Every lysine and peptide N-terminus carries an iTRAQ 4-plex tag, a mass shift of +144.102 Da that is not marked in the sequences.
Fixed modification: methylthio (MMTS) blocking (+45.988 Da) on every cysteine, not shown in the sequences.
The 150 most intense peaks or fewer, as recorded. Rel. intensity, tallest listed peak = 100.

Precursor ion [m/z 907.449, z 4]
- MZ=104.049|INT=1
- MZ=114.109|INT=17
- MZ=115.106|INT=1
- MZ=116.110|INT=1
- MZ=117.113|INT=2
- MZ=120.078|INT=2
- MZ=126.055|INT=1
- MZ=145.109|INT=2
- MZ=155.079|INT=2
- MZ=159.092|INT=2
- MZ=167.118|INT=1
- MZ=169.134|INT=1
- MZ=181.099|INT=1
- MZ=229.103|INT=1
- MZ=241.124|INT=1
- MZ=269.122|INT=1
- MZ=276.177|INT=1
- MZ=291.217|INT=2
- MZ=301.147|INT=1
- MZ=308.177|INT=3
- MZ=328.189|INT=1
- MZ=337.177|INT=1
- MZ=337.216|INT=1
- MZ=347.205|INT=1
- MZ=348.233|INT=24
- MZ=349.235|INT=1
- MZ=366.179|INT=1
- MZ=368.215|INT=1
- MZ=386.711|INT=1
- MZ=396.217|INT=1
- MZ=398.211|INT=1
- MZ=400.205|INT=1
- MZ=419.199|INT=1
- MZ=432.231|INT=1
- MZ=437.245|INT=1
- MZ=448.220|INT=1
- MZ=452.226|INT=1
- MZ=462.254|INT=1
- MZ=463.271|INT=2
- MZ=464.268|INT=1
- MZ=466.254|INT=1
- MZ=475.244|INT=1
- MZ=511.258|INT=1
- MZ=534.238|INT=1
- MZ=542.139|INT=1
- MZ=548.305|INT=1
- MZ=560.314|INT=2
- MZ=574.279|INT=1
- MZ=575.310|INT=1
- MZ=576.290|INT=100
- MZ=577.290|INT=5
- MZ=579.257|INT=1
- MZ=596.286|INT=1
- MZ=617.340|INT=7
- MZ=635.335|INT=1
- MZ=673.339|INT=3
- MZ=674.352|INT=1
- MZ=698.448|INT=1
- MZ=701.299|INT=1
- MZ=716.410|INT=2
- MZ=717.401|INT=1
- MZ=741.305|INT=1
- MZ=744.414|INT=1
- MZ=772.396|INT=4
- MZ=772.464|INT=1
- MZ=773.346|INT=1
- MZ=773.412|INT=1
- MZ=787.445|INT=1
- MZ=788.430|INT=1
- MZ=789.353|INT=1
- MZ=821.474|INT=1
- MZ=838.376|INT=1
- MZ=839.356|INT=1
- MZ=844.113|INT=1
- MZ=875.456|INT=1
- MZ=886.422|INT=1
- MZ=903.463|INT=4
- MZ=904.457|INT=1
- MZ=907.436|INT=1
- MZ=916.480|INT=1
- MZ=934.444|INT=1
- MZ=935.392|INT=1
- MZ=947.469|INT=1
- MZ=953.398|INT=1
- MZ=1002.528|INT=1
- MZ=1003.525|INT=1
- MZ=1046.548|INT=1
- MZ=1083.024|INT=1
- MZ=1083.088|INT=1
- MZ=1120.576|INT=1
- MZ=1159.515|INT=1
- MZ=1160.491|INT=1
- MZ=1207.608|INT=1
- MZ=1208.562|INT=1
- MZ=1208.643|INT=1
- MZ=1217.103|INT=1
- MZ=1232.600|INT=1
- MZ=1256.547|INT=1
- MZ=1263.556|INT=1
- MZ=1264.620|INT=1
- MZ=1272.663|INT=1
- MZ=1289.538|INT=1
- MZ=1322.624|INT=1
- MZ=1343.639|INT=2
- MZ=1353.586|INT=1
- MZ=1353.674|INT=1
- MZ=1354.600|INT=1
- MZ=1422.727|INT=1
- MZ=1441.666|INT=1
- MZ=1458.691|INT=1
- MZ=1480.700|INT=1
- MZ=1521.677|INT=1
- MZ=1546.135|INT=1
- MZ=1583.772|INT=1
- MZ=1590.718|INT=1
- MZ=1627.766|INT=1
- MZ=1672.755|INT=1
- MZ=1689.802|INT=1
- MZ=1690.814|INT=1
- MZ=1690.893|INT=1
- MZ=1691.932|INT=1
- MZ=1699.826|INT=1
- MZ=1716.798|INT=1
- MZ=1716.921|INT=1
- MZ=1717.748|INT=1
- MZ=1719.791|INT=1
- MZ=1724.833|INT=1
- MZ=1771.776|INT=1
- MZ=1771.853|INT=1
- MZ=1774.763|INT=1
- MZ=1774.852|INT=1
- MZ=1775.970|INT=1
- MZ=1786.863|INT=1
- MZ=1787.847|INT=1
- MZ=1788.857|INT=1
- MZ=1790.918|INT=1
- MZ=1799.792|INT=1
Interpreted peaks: reporter ion = 114.11 | reporter ion = 115.11 | reporter ion = 116.11 | reporter ion = 117.11 | immonium F = 120.08 | whole tag = 145.11 | immonium W = 159.09 | y1 = 291.22 | b1 = 308.18 | y2 = 348.23 | y2 isotope = 349.24 | internal-PGNP = 366.18 | b3 = 462.25 | y3 = 463.27 | y4 = 560.31 | b4 = 576.29 | b4 isotope = 577.29 | internal-PGNPVM = 596.29 | y5 = 617.34 | b5 = 673.34 | y6 = 716.41 | b6 = 772.40 | a7 = 875.46 | b7-17 = 886.42 | b7 = 903.46 | b8 = 1002.53 | b8 isotope = 1003.53 | b19(2+) = 1120.58 | y22(2+) = 1264.62 | y11 = 1272.66 | y24-18(2+) = 1353.67 | y14 = 1690.89
Candidates:
1) YPGNPVMVPPPGIQDDDFRDPTTAWVGPDGK, 90%
Mods: only the fixed ones
Calculated mass: 3625.7755 Da
Explained intensity: 73%
Cleavages seen: 17 of 30

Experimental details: The sample is from Corchorus olitorius. Experimental condition: run type: fraction series; material: seedling extracellular matrix; extract: CaCl2-extracted cell wall proteins; itraq mix: uninfected control (114), Macrophomina phaseolina infected 24 h (115), 48 h (116), 96 h (117); fraction: SCX fraction 3. Proteins were digested with trypsin. Mass spectrometer: TripleTOF 6600.